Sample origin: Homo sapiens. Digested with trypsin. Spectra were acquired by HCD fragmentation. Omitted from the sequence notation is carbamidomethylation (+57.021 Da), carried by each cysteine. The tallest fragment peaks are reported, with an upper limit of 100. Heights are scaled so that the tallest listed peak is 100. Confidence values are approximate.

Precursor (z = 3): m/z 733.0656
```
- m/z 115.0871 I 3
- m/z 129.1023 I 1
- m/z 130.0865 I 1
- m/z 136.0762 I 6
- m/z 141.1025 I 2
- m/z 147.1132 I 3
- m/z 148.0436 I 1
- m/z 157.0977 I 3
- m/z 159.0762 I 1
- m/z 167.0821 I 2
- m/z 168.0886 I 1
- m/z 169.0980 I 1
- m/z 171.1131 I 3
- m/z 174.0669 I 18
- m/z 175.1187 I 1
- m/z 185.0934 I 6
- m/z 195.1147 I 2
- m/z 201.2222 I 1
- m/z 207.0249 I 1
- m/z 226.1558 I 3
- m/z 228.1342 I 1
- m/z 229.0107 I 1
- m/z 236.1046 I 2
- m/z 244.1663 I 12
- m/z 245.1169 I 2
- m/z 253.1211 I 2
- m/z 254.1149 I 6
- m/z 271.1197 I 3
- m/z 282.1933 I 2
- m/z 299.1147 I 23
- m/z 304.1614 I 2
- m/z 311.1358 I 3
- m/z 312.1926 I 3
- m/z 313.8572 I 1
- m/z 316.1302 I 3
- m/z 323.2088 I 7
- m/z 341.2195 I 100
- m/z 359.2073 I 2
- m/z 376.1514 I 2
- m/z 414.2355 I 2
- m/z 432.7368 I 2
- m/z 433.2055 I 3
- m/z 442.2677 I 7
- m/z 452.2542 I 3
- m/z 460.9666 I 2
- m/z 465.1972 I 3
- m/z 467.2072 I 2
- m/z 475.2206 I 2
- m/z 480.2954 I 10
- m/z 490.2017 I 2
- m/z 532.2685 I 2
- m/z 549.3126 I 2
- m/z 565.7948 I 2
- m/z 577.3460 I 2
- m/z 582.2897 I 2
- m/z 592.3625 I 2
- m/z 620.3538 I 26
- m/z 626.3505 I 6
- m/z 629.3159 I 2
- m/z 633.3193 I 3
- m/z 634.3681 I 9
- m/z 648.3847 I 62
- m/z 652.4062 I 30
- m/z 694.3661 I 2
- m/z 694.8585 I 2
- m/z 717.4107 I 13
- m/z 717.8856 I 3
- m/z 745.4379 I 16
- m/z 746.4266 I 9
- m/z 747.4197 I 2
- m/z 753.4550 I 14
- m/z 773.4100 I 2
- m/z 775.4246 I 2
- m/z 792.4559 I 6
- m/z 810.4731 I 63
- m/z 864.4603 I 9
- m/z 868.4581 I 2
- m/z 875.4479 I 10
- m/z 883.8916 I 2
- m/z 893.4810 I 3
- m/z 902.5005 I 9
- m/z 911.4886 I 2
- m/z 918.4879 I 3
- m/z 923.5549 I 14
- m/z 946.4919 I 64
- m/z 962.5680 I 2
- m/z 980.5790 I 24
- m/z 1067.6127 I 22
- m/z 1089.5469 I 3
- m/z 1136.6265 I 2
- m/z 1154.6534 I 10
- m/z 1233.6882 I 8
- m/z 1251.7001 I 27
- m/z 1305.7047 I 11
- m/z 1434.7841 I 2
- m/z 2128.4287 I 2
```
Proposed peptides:
1. [Carbamyl]-RPPTPAPWPSSGLGTPLTPPK	99%
Modified residues: carbamylation on the N-terminus
Formula: C101H157N27O28
Error: +2.7 ppm
Share of listed intensity explained: 58%
Cleavages seen: 12 of 20
Protein match: SH3KBP1-binding protein 1 (SHKBP1, Q8TBC3)
Location: 679-699
Precursor neutral mass: 2196.175 Da
Residues the ladder does not order: R1-W8, P16-L17
Peak identities:
129.1023 → y1-H2O
130.0865 → y1-NH3
141.1025 → internal PA-CO
147.1132 → y1
157.0977 → internal PS-CO
159.0762 → internal GT
167.0821 → internal PS-H2O
169.0980 → internal PA
171.1131 → y3²⁺
185.0934 → internal PS
195.1147 → internal PP
226.1558 → y2-H2O
228.1342 → internal GLG
244.1663 → y2
312.1926 → internal TPL
323.2088 → y3-H2O
341.2195 → y3
442.2677 → y4
565.7948 → b10²⁺
626.3505 → y13²⁺
652.4062 → y6
694.3661 → b13²⁺
753.4550 → y7
792.4559 → y8-H2O
810.4731 → y8
893.4810 → y18-H2O²⁺
923.5549 → y9
946.4919 → b8
962.5680 → y10-H2O
980.5790 → y10
1067.6127 → y11
1136.6265 → y12-H2O
1154.6534 → y12
1233.6882 → y13-H2O
1251.7001 → y13